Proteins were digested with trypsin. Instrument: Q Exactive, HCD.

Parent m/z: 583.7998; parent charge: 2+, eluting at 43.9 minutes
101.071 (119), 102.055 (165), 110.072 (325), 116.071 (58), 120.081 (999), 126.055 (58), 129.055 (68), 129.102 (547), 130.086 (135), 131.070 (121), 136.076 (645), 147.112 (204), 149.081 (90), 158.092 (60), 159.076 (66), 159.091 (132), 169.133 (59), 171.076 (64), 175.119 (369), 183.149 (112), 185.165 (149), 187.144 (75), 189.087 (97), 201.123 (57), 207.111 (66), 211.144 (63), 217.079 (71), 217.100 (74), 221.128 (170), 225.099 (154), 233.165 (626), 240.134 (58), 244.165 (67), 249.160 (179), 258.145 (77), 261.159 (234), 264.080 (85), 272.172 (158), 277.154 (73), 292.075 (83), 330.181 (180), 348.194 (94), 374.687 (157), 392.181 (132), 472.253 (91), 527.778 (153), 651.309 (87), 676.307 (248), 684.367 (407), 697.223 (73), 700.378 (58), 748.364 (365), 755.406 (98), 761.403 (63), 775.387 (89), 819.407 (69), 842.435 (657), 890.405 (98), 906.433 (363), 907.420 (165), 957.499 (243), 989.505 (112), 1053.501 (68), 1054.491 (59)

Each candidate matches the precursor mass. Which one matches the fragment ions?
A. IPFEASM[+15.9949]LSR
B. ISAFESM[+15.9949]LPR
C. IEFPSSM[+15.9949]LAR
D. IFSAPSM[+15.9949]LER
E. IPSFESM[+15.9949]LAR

The peptide is IFSAPSM[+15.9949]LER (D). b and y ions with a match: 3 for A, 6 for B, 2 for C, 9 for D and 3 for E.

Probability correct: 0.99
Fragment ions:
175.119	y1
651.309	y5
748.364	y6
374.687	y6 2+
819.407	y7
906.433	y8
1053.501	y9
261.159	b2
348.194	b3
158.092	y1-NH3
684.367	y6-CH4SO
755.406	y7-CH4SO
842.435	y8-CH4SO
989.505	y9-CH4SO
330.181	b3-H2O
233.165	a2
102.055	immonium E
120.081	immonium F